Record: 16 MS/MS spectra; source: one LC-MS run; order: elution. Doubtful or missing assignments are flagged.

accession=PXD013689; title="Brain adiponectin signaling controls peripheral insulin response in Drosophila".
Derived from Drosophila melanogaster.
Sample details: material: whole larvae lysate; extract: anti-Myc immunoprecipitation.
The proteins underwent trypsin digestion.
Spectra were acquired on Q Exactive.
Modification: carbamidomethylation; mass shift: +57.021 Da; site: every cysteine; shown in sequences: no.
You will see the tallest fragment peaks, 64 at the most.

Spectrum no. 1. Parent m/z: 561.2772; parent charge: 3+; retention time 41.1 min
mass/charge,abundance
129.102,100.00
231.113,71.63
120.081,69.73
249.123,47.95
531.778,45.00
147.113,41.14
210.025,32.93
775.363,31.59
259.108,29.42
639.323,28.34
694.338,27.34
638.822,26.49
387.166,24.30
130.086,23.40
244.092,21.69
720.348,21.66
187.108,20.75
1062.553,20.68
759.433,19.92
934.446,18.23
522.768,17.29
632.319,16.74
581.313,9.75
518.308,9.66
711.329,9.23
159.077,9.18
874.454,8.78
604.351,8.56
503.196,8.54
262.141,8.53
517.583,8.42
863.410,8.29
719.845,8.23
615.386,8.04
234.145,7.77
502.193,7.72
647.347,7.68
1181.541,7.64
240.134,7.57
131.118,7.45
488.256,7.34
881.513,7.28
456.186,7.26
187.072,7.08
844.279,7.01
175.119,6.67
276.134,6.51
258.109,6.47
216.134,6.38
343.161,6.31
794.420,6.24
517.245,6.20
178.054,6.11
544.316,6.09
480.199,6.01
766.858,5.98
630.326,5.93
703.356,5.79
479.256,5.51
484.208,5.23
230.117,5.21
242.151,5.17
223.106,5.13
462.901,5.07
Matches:
1. EFQDVSTDGSPKKDK isolated at M+1, 99%
Calculated mass: 1679.8002 Da
Cleavages seen: 9 of 14
Precursor neutral mass: 1680.810 Da (M+1 peak)
Annotated peaks: 120.081 F immonium, 129.102 y1-18, 130.086 y1-17, 147.113 y1, 187.108 y3-17^2, 244.092 int(QD), 249.123 a2, 259.108 b2-18, 262.141 y2, 276.134 int(FQ), 343.161 int(QDV), 387.166 b3-18, 479.256 y9-18^2, 488.256 y9^2, 502.193 b4-18, 503.196 b4-18 M+1, 522.768 y10-18^2, 531.778 y10^2, 581.313 y11^2, 615.386 y5, 638.822 y12^2, 639.323 y12^2 M+1, 694.338 y13-17^2, 759.433 y7, 874.454 y8, 1062.553 y10

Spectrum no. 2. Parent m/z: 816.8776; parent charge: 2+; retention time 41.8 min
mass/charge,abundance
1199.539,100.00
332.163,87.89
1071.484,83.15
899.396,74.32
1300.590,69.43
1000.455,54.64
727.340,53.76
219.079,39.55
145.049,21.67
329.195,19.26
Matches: none found
Precursor neutral mass: 1631.741 Da

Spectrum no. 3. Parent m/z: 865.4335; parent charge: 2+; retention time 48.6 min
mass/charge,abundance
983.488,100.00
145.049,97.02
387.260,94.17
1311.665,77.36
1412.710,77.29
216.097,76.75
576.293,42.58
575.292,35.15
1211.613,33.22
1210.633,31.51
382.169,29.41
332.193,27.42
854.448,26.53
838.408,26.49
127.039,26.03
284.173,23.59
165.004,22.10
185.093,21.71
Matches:
1. NTTTTNIENTQNIHK isolated at M+1, 99%
Calculated mass: 1727.8438 Da
Cleavages seen: 6 of 14
Precursor neutral mass: 1728.852 Da (M+1 peak)
Annotated peaks: 216.097 b2, 284.173 y2, 854.448 y7, 983.488 y8, 1311.665 y11, 1412.710 y12

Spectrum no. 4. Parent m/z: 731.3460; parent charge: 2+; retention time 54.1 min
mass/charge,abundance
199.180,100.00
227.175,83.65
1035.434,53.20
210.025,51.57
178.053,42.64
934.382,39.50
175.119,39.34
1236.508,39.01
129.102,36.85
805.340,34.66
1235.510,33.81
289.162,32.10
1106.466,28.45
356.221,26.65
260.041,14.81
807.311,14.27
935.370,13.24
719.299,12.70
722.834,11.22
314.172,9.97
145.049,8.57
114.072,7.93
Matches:
1. LLEATQSADEN[Deamidated]NR, 55%
2. LLEATQSADENN[Deamidated]R, 25%
3. LLEATQ[Deamidated]SADENNR, 20%
These differ only in where the modification sits.
Precursor neutral mass: 1460.677 Da
Annotated peaks, taking the likeliest candidate: 175.119 y1, 199.180 a2, 227.175 b2, 289.162 y2, 314.172 int(LEA), 356.221 b3, 719.299 y6, 722.834 prec-17^2, 934.382 y8, 1035.434 y9, 1106.466 y10, 1235.510 y11, 1236.508 y11 M+1

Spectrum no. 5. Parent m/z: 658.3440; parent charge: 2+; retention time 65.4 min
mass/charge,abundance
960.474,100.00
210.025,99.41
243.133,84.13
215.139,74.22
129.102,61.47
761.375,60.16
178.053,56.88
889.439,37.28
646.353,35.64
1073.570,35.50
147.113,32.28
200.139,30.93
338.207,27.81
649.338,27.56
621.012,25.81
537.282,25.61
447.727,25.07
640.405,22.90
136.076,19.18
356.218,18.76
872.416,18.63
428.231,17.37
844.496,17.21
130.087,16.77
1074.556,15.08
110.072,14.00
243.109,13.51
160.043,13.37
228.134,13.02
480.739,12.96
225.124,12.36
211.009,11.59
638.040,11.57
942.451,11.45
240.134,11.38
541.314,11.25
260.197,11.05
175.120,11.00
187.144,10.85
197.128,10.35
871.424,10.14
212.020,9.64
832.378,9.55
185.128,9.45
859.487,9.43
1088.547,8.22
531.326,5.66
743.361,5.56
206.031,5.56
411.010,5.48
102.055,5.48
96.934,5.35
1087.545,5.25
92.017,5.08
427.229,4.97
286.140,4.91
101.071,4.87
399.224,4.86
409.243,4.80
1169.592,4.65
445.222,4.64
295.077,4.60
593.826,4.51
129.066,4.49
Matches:
1. ELIAQN[Deamidated]DRLDK, 99%
Calculated mass: 1314.6779 Da
Mass error: -3.4 ppm
Cleavages seen: 8 of 10
Precursor neutral mass: 1314.673 Da
Annotated peaks: 101.071 Q immonium, 102.055 a1, 129.102 y1-18, 130.087 y1-17, 147.113 y1, 185.128 int(IA), 215.139 a2, 225.124 b2-18, 243.133 b2, 338.207 b3-18, 356.218 b3, 409.243 b4-18, 445.222 y7^2, 480.739 y8^2, 531.326 y4, 537.282 y9^2, 593.826 y10^2, 646.353 y5, 649.338 prec-18^2, 761.375 y6, 871.424 y7-18, 872.416 y7-17, 889.439 y7, 960.474 y8

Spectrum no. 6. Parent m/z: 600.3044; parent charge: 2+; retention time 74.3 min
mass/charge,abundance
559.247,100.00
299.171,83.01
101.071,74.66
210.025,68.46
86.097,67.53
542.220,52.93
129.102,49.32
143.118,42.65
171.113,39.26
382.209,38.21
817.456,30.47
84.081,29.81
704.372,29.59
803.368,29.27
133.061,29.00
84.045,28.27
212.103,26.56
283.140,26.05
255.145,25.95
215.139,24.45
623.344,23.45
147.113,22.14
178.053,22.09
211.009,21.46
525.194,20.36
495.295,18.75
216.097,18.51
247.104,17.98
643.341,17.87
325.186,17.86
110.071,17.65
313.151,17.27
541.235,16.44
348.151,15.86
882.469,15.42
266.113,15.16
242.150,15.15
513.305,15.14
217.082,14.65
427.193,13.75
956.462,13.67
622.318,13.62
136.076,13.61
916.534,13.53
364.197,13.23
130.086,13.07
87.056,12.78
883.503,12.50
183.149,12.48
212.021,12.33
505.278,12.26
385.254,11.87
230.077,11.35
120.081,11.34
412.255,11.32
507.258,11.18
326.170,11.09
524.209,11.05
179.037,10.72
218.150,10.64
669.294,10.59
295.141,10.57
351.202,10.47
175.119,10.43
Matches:
1. GLQLTQPNTNN, 99%
Calculated mass: 1198.5942 Da
Mass error: +0.0 ppm
Cleavages seen: 8 of 10
Precursor neutral mass: 1198.594 Da
Peptide ends: one end was not made by the enzyme
Annotated peaks: 84.045 Q-17 immonium, 86.097 L/I immonium, 87.056 N immonium, 101.071 Q immonium, 133.061 y1, 143.118 a2, 171.113 b2, 230.077 y2-17, 247.104 y2, 295.141 int(PNT-18), 299.171 b3, 313.151 int(PNT), 348.151 y3, 412.255 b4, 427.193 int(PNTN), 495.295 b5-18, 513.305 b5, 541.235 y5-18, 542.220 y5-17, 559.247 y5, 669.294 y6-18

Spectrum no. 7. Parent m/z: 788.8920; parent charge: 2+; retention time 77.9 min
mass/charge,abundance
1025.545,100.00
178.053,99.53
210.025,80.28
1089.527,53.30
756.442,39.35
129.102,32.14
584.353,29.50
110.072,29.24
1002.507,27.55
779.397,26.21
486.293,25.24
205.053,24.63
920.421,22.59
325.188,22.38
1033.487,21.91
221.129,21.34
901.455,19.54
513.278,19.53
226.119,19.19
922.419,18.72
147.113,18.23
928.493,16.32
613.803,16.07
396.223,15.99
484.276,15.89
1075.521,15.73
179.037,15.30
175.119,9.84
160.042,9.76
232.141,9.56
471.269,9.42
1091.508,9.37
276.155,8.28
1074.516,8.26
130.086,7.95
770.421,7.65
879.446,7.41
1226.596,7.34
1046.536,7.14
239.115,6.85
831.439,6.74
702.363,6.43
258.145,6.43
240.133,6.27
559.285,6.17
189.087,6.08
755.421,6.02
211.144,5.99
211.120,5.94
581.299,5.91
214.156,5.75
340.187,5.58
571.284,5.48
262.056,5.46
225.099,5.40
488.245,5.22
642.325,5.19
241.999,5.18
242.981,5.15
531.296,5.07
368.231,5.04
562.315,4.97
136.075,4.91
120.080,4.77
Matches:
1. TFTHSTMADIGPAAR isolated at M+1, 90%
Calculated mass: 1574.7511 Da
Cleavages seen: 8 of 14
Precursor neutral mass: 1575.769 Da (M+1 peak)
Annotated peaks: 110.072 H immonium, 120.080 F immonium, 175.119 y1, 221.129 a2, 226.119 int(GPA), 240.133 int(PAA), 471.269 y5, 584.353 y6, 613.803 y12^2, 770.421 y8, 901.455 y9, 1002.507 y10, 1089.527 y11, 1226.596 y12

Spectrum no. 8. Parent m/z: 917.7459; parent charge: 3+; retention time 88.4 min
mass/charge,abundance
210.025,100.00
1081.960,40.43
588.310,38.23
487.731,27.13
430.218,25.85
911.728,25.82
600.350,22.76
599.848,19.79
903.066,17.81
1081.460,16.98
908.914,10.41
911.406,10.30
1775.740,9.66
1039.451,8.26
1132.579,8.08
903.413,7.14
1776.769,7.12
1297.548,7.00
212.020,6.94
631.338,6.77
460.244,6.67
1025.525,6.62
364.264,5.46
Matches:
1. RFSTETTSETVEEYDDRDQPTSR isolated at M+2, 60%
2. something else, 40%
Precursor neutral mass: 2750.216 Da (M+2 peak)
Annotated peaks: 430.218 y7^2, 460.244 y4, 487.731 y8^2, 588.310 y5, 911.406 prec-17^3, 1039.451 b9, 1081.460 b18^2, 1081.960 b18^2 M+1, 1775.740 b15

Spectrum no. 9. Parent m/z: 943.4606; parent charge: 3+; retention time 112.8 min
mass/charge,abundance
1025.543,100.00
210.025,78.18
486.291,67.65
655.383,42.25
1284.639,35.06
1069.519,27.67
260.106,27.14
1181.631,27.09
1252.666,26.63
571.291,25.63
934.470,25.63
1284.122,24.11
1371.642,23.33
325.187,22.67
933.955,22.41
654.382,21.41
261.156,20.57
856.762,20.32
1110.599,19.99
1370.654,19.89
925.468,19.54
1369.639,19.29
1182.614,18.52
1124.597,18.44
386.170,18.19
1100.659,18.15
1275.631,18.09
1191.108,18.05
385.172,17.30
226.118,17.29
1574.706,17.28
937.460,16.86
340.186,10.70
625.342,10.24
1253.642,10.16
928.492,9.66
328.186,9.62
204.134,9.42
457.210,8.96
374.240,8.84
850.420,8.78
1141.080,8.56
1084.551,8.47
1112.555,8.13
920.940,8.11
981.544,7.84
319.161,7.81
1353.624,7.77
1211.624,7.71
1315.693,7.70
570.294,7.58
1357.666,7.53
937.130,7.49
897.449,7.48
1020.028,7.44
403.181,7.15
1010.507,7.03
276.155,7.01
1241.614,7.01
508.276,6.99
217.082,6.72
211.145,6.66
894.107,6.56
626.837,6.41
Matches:
1. MQGETNQKTGEELQ[Deamidated]AAEDKINHLNK isolated at M+1, 40%
2. MQGETNQKTGEELQAAEDKINHLNK isolated at M+2, 35%
3. MQGETN[Deamidated]QKTGEELQAAEDKINHLNK isolated at M+1, 15%
4. something else, 10%
Deamidation and a 13C precursor both add about 1 Da.
Precursor neutral mass: 2827.360 Da (M+1 peak)
Annotated peaks, taking the likeliest candidate: 260.106 b2, 261.156 y2, 374.240 y3, 625.342 y5, 626.837 y11^2, 856.762 y23^3, 937.130 prec-18^3, 937.460 prec-17^3, 981.544 y8, 1020.028 y18^2, 1110.599 y9, 1141.080 y20^2, 1181.631 y10, 1252.666 y11, 1275.631 y23-18^2, 1284.122 b23^2, 1284.639 y23^2

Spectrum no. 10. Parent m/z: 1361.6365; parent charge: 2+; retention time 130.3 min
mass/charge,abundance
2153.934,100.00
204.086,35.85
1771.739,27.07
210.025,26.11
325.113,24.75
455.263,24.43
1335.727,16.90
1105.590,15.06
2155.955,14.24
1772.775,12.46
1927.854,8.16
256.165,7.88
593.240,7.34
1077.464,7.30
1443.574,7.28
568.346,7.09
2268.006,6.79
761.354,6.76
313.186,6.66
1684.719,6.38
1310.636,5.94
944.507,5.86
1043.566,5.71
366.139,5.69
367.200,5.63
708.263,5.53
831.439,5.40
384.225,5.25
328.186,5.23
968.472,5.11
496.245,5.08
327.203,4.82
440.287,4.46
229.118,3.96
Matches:
1. LAQAALPEGVSLQVQEYTDDCEER isolated at M+1, 90%
Calculated mass: 2720.2599 Da
Cleavages seen: 10 of 23
Precursor neutral mass: 2721.258 Da (M+1 peak)
Annotated peaks: 256.165 int(AAL), 313.186 b3, 367.200 b4-17, 384.225 b4, 455.263 b5, 568.346 b6, 593.240 y4, 708.263 y5, 1077.464 y18^2, 1443.574 y11, 1684.719 y13, 1771.739 y14, 1927.854 y16, 2153.934 y18

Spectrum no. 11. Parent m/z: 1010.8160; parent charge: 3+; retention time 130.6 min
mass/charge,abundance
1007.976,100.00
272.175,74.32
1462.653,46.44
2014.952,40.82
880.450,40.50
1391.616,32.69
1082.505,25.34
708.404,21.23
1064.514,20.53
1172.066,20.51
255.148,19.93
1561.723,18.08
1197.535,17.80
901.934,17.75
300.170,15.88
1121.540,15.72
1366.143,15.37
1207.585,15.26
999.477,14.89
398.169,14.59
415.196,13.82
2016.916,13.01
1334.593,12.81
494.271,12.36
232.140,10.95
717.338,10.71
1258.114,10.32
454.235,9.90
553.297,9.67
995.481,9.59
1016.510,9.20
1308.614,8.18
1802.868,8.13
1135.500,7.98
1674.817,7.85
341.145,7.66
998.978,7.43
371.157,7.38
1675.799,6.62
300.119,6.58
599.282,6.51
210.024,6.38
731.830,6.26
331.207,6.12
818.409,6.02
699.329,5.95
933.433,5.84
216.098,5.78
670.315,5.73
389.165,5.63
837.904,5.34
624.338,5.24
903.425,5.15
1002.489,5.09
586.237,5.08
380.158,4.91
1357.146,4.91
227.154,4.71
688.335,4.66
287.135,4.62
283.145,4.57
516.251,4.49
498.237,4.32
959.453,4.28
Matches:
1. WIDTTATNIPDGALVAGHDSN[Deamidated]GDTIYVGR, 99%
Calculated mass: 3029.4367 Da
Mass error: -3.5 ppm
Cleavages seen: 23 of 28
Precursor neutral mass: 3029.426 Da
Annotated peaks: 216.098 int(TN), 232.140 y2, 272.175 a2, 287.135 int(ATN), 300.170 b2, 331.207 y3, 341.145 int(PDGA), 389.165 int(DTTA), 415.196 b3, 494.271 y4, 498.237 y9^2, 516.251 b4, 553.297 int(PDGALV), 599.282 y11^2, 670.315 b6-18, 688.335 b6, 708.404 y6, 731.830 y14^2, 837.904 y16^2, 880.450 y8, 901.934 y18^2, 903.425 b8, 959.453 y19^2, 995.481 y9, 998.978 y20-18^2, 999.477 b9-17, 1007.976 y20^2, 1016.510 b9, 1064.514 y21^2, 1082.505 y10, 1121.540 y22^2, 1172.066 y23^2, 1197.535 y11, 1207.585 y24^2, 1258.114 y25^2, 1308.614 y26^2, 1334.593 y12, 1357.146 y27-18^2, 1366.143 y27^2, 1391.616 y13, 1462.653 y14, 1561.723 y15, 1674.817 y16, 1802.868 y18, 2014.952 y20

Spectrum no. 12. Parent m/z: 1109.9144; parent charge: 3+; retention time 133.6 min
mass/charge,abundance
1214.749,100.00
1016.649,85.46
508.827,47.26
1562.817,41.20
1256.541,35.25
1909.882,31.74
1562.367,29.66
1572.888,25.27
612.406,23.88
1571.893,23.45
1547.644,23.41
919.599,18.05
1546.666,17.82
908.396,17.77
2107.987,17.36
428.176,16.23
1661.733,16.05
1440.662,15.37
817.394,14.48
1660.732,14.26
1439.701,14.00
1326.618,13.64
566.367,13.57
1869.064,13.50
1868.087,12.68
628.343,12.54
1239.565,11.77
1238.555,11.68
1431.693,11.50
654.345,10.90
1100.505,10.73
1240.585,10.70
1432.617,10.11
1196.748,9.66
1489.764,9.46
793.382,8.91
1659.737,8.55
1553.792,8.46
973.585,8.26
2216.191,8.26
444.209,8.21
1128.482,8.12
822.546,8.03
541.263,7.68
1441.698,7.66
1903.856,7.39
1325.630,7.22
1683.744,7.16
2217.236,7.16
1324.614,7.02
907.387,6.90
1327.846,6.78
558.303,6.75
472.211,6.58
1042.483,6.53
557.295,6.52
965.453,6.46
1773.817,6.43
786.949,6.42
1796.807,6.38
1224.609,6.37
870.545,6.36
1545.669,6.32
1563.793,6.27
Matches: not identified
Precursor neutral mass: 3326.721 Da

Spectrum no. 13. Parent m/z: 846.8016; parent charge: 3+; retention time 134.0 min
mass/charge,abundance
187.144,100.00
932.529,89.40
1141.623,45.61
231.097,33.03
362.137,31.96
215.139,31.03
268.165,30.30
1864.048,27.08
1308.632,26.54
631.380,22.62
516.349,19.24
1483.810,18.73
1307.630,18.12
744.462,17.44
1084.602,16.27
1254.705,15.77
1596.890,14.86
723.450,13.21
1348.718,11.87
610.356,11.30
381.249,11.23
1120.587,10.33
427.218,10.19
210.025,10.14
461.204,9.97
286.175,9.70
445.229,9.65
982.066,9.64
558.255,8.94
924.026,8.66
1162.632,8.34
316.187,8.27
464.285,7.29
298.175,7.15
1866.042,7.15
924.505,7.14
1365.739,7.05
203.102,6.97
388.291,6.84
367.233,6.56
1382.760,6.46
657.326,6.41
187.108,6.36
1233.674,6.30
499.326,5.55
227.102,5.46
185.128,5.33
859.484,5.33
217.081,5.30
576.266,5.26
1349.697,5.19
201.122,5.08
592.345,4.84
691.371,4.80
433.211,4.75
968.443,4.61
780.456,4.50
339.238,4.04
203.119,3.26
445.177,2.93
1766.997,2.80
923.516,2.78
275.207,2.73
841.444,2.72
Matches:
1. TITEMVPGILTQLGPQDIN[Deamidated]QLKK, 99%
Calculated mass: 2537.3775 Da
Mass error: +2.2 ppm
Cleavages seen: 18 of 22
Precursor neutral mass: 2537.383 Da
Annotated peaks: 187.144 a2, 203.102 int(TE-28), 215.139 b2, 231.097 int(TE), 268.165 int(PGI), 275.207 y2, 298.175 b3-18, 316.187 b3, 362.137 int(TEM), 367.233 int(VPGI), 381.249 int(PGIL), 388.291 y3, 427.218 b4-18, 445.229 b4, 461.204 int(TEMV), 499.326 y4-17, 516.349 y4, 558.255 b5-18, 576.266 b5, 610.356 int(PGILTQ), 631.380 y5, 657.326 b6-18, 744.462 y6, 859.484 y7, 923.516 y17-18^2, 924.026 y17-17^2, 932.529 y17^2, 982.066 y18^2, 1084.602 y9, 1141.623 y10, 1162.632 y21^2, 1254.705 y11, 1365.739 y12-17, 1382.760 y12, 1483.810 y13, 1596.890 y14, 1766.997 y16, 1864.048 y17

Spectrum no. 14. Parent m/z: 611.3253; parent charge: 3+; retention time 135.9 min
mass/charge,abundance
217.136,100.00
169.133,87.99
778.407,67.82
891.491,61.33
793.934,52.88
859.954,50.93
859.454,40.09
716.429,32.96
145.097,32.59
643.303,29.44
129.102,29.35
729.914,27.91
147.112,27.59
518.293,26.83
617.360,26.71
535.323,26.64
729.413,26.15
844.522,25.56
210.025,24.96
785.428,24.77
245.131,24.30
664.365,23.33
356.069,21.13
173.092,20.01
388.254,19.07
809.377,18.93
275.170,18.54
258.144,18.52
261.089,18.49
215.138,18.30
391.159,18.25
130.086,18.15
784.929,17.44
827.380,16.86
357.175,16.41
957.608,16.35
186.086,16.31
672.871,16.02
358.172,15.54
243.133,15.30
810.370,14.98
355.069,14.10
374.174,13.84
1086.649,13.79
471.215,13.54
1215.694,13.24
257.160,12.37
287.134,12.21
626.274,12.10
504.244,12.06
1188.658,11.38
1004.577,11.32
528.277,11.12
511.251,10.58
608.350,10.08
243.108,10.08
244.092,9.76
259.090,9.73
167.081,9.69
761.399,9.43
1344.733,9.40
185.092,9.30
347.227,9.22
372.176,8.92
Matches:
1. TANAGLDPSILNEFLQK isolated at M+1, 99%
Calculated mass: 1829.9523 Da
Cleavages seen: 13 of 16
Precursor neutral mass: 1830.954 Da (M+1 peak)
Annotated peaks: 129.102 y1-18, 130.086 y1-17, 145.097 a2, 147.112 y1, 173.092 b2, 243.108 int(NAG), 257.160 y2-18, 258.144 y2-17, 275.170 y2, 287.134 b3, 357.175 int(LNE), 358.172 b4, 388.254 y3, 391.159 int(NEF), 504.244 int(LNEF), 511.251 b6-17, 518.293 y4-17, 528.277 b6, 535.323 y4, 626.274 b7-17, 643.303 b7, 664.365 y5, 778.407 y6, 809.377 b9-18, 827.380 b9, 891.491 y7, 1004.577 y8, 1188.658 y10

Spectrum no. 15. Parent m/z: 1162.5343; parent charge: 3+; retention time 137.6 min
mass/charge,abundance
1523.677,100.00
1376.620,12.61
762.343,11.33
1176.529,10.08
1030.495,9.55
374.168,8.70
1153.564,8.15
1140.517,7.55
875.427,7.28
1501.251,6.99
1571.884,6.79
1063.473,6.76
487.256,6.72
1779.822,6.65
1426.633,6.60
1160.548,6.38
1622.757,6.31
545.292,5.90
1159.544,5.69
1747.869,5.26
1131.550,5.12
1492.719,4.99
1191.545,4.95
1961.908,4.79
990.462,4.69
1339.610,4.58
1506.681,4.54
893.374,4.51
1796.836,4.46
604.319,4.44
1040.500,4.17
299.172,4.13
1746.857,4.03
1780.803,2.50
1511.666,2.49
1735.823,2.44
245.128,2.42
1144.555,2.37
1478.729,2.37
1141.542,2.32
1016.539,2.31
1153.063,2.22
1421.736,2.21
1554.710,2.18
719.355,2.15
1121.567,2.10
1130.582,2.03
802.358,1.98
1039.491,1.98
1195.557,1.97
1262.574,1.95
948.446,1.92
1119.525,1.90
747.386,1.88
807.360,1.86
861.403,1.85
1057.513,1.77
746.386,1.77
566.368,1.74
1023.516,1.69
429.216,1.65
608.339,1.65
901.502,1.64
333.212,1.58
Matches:
1. N[Deamidated]SKTSCDVGIQANPFELVPSYGEDELQQAMR isolated at M+1, 90%
Calculated mass: 3483.5922 Da
Cleavages seen: 16 of 30
Precursor neutral mass: 3484.581 Da (M+1 peak)
Annotated peaks: 245.128 int(PF), 299.172 int(GIQ), 429.216 y7-18^2, 487.256 int(PFEL), 746.386 y6, 747.386 y6 M+1, 762.343 y13^2, 802.358 b15-17^2, 875.427 y7, 893.374 b8, 990.462 y8, 1063.473 b10, 1119.525 y9, 1176.529 y10, 1191.545 b11, 1262.574 b12, 1339.610 y11, 1376.620 b13, 1426.633 y12, 1506.681 y13-17, 1523.677 y13, 1554.710 b28^2, 1622.757 y14, 1735.823 y15, 1961.908 b18

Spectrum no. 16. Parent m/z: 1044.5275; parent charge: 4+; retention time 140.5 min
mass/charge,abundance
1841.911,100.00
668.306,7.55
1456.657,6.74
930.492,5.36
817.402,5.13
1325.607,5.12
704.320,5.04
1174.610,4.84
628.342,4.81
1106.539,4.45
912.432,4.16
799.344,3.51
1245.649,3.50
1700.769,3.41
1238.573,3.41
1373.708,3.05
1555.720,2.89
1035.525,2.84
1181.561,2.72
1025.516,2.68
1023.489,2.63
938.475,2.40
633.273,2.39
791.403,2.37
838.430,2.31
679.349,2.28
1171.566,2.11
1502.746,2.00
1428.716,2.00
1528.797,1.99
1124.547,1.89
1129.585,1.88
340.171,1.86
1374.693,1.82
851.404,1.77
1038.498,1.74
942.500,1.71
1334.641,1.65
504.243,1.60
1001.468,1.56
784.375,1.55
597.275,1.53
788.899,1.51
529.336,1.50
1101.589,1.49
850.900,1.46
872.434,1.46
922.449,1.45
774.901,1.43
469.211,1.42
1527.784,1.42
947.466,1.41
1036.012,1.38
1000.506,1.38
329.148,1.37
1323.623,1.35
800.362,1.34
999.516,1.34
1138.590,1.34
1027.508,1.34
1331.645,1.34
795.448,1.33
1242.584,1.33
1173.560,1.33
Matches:
1. VFIAHGGLFGTQEAVYN[Deamidated]GVPILGMPVYCDQHQNINQGK isolated at M+2, 35%
2. VFIAHGGLFGTQEAVYNGVPILGMPVYCDQHQNINQGK isolated at M+3, 20%
3. something else, 45%
Deamidation and a 13C precursor both add about 1 Da.
Precursor neutral mass: 4174.081 Da (M+2 peak)
Annotated peaks, taking the likeliest candidate: 679.349 b13^2, 795.448 b8, 850.900 y14^2, 851.404 y14^2 M+1, 938.475 y8, 1001.468 y17^2, 1106.539 y19^2, 1181.561 y10, 1323.623 y23^2, 1428.716 b14, 1527.784 b15, 1528.797 b15 M+1, 1700.769 y14